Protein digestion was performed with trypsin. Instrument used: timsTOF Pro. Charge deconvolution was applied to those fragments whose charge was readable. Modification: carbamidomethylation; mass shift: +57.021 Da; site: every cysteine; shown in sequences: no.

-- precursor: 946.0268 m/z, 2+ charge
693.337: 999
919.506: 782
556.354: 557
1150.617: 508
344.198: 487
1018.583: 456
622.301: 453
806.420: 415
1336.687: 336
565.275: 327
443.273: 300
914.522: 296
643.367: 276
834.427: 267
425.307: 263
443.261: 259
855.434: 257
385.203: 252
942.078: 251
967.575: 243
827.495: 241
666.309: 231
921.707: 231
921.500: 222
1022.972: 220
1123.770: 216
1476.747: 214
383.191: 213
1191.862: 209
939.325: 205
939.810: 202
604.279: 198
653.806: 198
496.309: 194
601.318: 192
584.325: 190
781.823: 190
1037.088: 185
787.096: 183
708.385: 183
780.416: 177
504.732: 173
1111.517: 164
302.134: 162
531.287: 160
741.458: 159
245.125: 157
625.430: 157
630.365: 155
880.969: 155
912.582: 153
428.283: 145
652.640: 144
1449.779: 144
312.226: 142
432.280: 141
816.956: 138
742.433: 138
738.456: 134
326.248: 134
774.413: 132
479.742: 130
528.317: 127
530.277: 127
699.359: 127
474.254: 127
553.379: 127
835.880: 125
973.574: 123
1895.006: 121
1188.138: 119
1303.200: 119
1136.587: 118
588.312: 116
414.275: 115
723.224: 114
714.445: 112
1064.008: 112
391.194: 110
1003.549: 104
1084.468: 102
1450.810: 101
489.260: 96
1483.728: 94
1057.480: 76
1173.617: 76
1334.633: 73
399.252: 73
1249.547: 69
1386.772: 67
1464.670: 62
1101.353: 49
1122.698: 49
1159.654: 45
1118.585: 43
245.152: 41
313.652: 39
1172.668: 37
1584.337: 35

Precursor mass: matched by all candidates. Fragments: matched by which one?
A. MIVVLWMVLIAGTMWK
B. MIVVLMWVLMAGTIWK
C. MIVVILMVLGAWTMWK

It's A: MIVVLWMVLIAGTMWK.

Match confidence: 99%
What each peak is:
312.226,IVV internal
344.198,b3
443.273,b4
530.277,VLWM internal
556.354,b5
565.275,y4
622.301,y5
693.337,y6
742.433,b6
774.413,y13++
806.420,y7
919.506,y8
1018.583,y9